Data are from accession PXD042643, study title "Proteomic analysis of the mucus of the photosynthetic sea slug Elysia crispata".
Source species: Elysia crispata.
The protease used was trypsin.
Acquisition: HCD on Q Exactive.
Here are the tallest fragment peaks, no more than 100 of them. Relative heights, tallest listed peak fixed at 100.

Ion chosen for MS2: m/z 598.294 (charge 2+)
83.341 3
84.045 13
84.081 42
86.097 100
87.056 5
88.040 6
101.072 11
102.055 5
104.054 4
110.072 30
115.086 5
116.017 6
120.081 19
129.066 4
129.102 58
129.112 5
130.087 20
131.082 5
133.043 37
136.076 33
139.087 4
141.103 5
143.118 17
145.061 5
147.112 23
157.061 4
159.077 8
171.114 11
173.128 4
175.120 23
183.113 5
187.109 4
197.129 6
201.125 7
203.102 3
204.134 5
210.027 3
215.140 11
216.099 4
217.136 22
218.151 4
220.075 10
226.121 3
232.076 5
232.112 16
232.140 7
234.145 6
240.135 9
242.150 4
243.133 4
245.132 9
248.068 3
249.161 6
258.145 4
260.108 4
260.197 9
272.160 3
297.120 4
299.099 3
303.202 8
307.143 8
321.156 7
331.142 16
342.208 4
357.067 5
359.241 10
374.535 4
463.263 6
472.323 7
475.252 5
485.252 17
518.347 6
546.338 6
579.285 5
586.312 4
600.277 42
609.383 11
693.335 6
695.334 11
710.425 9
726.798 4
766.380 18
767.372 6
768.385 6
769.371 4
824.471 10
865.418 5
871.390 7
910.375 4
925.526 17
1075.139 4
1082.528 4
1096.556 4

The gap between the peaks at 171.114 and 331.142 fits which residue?
Spacing 160.028 -> cysteine (C) with carbamidomethylation, residue mass 160.031.

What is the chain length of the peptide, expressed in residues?
The peptide is 12 residues long.

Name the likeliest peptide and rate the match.
1) VAC[Carbamidomethyl]VAGYGDVGK [confident]

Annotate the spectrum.
ion	m/z
Imm-K-NH3	84.081
Imm-D	88.040
y1-H2O	129.102
y1-NH3	130.087
Imm-C(cam)	133.043
Imm-Y	136.076
a2	143.118
y1	147.112
b2	171.114
y2-NH3	187.109
y2	204.134
y3	303.202
b3	331.142
y5	475.252
y7	695.334
y8	766.380

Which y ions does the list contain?
y1, y2, y3, y5, y7 and y8.

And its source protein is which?
Adenosylhomocysteinase (RRG08_064755, A0AAE0YZU0), residues 215 to 226 (other genes whose proteins hold it: 1).

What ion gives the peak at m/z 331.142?
Ion: b3. m/z: 331.142. Corresponds to the first 3 residues (VAC), charge 1+.